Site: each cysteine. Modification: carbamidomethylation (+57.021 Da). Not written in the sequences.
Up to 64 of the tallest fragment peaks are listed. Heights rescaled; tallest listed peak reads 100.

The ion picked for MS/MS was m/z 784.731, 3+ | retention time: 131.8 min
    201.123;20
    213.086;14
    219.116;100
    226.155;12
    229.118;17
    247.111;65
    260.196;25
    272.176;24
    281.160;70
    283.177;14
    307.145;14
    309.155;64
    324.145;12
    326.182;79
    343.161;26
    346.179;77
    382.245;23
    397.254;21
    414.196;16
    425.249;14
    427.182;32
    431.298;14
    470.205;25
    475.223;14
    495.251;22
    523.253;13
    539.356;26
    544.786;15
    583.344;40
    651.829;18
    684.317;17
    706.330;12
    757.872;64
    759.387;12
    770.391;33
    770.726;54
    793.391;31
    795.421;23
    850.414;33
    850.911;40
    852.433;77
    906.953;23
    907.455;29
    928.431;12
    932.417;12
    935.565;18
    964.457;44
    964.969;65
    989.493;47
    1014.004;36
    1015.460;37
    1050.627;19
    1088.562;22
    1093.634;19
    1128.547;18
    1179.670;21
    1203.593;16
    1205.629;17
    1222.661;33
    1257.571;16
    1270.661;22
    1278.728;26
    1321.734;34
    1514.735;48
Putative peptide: [Carbamyl]-GPKVDINAPDVDVHGPDWHLK
How sure: near certain, 98%
Mods: carbamylation on the N-terminus; Share of listed intensity explained: 52%; Backbone bonds with an ion: 15 of 20; From protein: Neuroblast differentiation-associated protein AHNAK (AHNAK, Q09666); Protein positions: 3581-3601; Species: Homo sapiens; Neutral mass: 2351.171 Da
Annotation: 201.12 internal-DI-CO, 213.09 internal-PD, 226.16 internal-PK, 229.12 internal-DI, 260.20 y2, 309.16 b3-NH3, 324.15 internal-WH, 326.18 b3, 343.16 internal-DIN, 397.25 y3, 414.20 internal-DINA, 425.25 b4, 427.18 internal-PDVD, 495.25 y8++, 523.25 b5-NH3, 544.79 y9++, 583.34 y4, 651.83 y11++, 757.87 y13++, 770.39 b15-H2O++, 793.39 y14++, 795.42 y6, 850.41 y15++, 850.91 y15++ isotope, 852.43 y7, 906.95 y16++, 907.46 y16++ isotope, 964.46 y17++, 989.49 y8, 1014.00 y18++, 1088.56 y9, 1203.59 y10, 1514.74 y13

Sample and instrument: The origin of the sample is Homo sapiens. Recorded for this sample: strain: LoVo. Proteolysis: trypsin. The technique used to fragment the peptides was HCD.